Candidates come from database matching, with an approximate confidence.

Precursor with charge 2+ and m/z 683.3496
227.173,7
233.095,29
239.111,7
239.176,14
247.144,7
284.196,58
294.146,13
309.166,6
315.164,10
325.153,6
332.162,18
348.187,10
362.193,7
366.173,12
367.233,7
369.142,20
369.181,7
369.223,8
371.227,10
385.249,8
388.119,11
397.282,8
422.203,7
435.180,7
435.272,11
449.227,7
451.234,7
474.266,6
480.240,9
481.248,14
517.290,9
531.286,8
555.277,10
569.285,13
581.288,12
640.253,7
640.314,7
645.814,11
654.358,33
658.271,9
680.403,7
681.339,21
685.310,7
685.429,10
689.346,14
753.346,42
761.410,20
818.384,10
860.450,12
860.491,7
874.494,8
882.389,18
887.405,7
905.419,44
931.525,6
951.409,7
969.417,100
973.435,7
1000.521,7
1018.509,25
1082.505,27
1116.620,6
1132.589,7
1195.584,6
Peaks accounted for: 284.196: b3, 294.146: y2, 397.282: b4, 581.288: y5, 689.346: y7-CH4SO, 753.346: y7, 818.384: y8-CH4SO, 882.389: y8, 905.419: y9-CH4SO, 951.409: y9-H2O, 969.417: y9, 1018.509: y10-CH4SO, 1082.505: y10, 1195.584: y11
Proposed peptide: VALISEGDSSLM(ox)K
Match confidence: 0.99
Could also be: none close
PTMs: oxidation on M12 | Molecular formula: C57H100N14O22S | Precursor error: -0.8 ppm | Neutral mass: 1364.685 Da

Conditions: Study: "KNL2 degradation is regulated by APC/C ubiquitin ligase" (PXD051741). The sample is from Arabidopsis thaliana. Conditions of this sample: extract: IgG bead affinity purification, in-gel tryptic digest. Digested with trypsin. The peptides were measured on maXis.